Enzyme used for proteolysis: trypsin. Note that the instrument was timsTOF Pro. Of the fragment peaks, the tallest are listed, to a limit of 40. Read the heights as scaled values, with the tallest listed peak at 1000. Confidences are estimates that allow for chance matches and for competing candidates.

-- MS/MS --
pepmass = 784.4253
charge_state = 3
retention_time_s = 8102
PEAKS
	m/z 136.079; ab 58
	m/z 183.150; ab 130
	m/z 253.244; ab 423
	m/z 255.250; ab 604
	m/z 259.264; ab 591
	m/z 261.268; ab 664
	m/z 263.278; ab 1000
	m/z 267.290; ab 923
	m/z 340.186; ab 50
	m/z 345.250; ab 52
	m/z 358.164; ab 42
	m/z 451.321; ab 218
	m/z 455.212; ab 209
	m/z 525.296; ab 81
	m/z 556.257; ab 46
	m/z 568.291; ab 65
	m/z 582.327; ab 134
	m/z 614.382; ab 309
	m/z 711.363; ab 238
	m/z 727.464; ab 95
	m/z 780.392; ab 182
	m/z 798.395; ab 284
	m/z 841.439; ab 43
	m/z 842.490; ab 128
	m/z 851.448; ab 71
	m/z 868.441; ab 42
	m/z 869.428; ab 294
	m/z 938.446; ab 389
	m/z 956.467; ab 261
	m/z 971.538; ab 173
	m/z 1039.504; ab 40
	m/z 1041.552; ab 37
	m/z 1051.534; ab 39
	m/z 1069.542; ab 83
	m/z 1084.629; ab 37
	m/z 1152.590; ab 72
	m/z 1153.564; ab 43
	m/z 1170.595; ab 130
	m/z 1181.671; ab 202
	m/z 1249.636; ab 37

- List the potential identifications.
  (tmtpro)-YGGESASITPLEDLYK(tmtpro) (confidence 99%)

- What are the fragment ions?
  451.321  y1
614.382  y2
727.464  y3
842.490  y4
971.538  y5
1084.629  y6
1181.671  y7
525.296  b2
582.327  b3
711.363  b4
798.395  b5
869.428  b6
956.467  b7
1069.542  b8
1170.595  b9
780.392  b5-H2O
938.446  b7-H2O
1051.534  b8-H2O
1152.590  b9-H2O
1249.636  b10-H2O
841.439  a6
1041.552  a8
340.186  int. PLE
455.212  int. PLED

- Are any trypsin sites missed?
  No missed sites.

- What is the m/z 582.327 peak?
  Ion: b3. m/z: 582.327. Corresponds to the first 3 residues (YGG), charge 1+.